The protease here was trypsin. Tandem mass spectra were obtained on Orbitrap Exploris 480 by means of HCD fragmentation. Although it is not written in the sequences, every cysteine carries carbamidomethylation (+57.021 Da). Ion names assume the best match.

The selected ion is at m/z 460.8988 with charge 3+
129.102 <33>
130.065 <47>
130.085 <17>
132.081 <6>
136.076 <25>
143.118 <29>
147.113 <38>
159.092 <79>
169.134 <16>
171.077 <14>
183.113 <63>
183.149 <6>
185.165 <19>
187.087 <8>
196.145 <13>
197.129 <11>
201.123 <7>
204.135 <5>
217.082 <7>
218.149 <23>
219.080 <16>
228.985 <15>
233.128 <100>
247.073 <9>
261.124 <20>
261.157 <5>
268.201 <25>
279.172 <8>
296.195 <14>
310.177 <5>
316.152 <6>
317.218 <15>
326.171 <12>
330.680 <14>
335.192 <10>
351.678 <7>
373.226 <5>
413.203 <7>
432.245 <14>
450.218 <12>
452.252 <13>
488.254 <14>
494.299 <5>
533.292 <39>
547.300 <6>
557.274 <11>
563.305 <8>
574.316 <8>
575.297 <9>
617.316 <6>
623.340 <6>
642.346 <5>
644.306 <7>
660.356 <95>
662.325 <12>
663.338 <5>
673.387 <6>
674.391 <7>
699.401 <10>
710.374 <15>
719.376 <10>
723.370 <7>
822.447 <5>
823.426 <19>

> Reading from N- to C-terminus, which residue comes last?
Lysine, written K.

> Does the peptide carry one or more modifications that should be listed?
None to report.

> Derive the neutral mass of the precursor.
In daltons, 1379.675, from (m/z − 1.00728) × 3.

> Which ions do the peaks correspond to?
147.11 = y1 | 218.15 = y2 | 317.22 = y3 | 432.25 = y4 | 533.29 = y5 | 719.38 = y6 | 662.33 = b6 | 129.10 = y1-H2O | 130.09 = y1-NH3 | 201.12 = y2-NH3 | 351.68 = y6-NH3(2+) | 644.31 = b6-H2O | 316.15 = internal-TDV | 159.09 = imm(W)

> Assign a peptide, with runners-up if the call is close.
  MKVDSTWTDVAK (99%)

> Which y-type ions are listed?
y1, y2, y3, y4, y5 and y6.